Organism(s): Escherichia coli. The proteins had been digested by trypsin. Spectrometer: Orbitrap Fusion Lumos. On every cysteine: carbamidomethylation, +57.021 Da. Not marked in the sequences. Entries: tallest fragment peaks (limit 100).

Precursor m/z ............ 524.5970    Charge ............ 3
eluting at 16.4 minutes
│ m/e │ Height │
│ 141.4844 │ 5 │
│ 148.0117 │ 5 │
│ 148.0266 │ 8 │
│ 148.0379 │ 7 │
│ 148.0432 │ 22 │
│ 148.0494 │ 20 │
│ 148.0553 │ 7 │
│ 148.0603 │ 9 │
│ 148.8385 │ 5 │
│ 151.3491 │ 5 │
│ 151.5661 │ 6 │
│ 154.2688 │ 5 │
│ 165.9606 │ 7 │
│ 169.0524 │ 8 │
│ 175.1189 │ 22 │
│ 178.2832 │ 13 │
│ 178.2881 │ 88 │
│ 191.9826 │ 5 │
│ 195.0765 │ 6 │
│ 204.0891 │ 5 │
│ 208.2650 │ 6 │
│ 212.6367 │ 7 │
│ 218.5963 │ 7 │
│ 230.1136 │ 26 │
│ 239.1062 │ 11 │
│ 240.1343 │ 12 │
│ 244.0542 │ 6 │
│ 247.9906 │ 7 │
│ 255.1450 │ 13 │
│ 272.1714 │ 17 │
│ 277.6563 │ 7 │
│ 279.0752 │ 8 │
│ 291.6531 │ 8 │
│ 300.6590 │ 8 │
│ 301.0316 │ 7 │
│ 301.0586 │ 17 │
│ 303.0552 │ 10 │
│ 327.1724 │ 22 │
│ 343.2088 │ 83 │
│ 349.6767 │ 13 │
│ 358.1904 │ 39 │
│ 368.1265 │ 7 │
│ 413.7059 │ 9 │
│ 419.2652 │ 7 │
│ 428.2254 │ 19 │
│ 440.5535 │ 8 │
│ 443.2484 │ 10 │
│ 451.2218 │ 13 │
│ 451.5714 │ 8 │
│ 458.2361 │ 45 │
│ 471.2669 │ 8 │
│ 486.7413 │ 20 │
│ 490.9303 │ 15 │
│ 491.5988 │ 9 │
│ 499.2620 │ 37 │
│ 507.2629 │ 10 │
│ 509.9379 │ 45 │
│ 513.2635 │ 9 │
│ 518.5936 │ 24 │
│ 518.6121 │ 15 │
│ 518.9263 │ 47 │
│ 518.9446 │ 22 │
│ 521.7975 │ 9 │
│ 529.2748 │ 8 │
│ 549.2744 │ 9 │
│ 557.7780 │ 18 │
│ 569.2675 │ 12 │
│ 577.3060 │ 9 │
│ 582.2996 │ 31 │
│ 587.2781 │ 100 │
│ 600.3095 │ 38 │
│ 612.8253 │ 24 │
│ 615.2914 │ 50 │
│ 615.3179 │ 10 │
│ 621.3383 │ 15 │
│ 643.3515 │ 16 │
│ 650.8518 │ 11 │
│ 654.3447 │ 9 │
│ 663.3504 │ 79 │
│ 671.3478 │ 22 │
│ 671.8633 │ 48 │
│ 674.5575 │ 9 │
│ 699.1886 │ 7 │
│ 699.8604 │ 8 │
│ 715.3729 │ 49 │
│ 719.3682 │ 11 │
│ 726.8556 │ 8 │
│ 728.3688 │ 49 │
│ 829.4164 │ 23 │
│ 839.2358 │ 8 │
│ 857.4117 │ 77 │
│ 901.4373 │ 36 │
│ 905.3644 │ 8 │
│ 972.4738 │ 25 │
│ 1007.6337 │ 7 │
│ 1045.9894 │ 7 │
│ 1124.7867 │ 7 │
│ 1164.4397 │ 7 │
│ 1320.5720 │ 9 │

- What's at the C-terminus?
  It is arginine (R).

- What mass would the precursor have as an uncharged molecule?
  Mass (neutral) 1570.769 Da, computed as (m/z − 1.00728) × 3.

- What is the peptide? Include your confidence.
  REAAATAGEKEDAPR [99%]

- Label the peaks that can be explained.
  175.1189 is y1; 230.1136 is internal TAG; 255.1450 is y2-NH3; 272.1714 is y2; 291.6531 is b6-H2O++; 300.6590 is b6++; 327.1724 is b7-H2O++; 343.2088 is y3; 349.6767 is y6-NH3++; 358.1904 is y6++; 413.7059 is y7-H2O++; 428.2254 is b4; 451.2218 is y8++; 458.2361 is y4; 471.2669 is a5; 486.7413 is y9++; 499.2620 is b5; 518.5936 is precursor-H2O+++; 518.9263 is precursor-NH3+++; 557.7780 is b11++; 569.2675 is y5-H2O; 582.2996 is b6-H2O; 587.2781 is y5; 600.3095 is b6; 615.2914 is b12++; 643.3515 is a7; 671.3478 is b7; 715.3729 is y6; 728.3688 is b8; 829.4164 is a9; 857.4117 is b9; 901.4373 is y8; 972.4738 is y9

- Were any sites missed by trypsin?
  2 in total, after R1 and K10.